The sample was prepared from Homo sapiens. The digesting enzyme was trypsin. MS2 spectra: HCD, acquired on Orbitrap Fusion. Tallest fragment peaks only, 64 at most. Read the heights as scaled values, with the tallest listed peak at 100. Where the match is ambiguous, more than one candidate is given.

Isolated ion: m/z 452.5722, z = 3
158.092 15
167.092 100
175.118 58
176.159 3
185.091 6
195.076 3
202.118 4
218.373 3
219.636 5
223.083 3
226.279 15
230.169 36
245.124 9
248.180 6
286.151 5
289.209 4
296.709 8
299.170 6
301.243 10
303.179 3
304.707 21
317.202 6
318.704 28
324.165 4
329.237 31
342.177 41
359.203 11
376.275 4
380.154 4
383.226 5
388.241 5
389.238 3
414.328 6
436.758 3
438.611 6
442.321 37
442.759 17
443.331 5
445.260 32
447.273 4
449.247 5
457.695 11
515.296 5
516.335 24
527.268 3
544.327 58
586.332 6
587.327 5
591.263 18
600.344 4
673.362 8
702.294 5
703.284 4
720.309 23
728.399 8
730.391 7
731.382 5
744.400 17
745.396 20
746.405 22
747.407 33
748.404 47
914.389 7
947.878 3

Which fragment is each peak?
158.092: y1-NH3 | 175.118: y1 | 230.169: cleaved tag | 286.151: y2-NH3 | 301.243: a1 | 303.179: y2 | 318.704: b3^2 | 329.237: b1 | 383.226: b4^2 | 414.328: a2 | 442.321: b2 | 457.695: y6^2 | 527.268: b6^2 | 591.263: y4 | 702.294: y5-H2O | 703.284: y5-NH3 | 720.309: y5 | 914.389: y6

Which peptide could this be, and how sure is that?
(tmt)-VIH(cam)EC(cam)QQR
Estimated probability: 90%

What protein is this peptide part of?
Cullin-2 (CUL2, Q13617), residues 262 to 269.

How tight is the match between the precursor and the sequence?
m/z calculated: 452.5732. Resulting error: -2.3 ppm.

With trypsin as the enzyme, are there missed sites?
There are none.

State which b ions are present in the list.
b1, b2, b3, b4 and b6.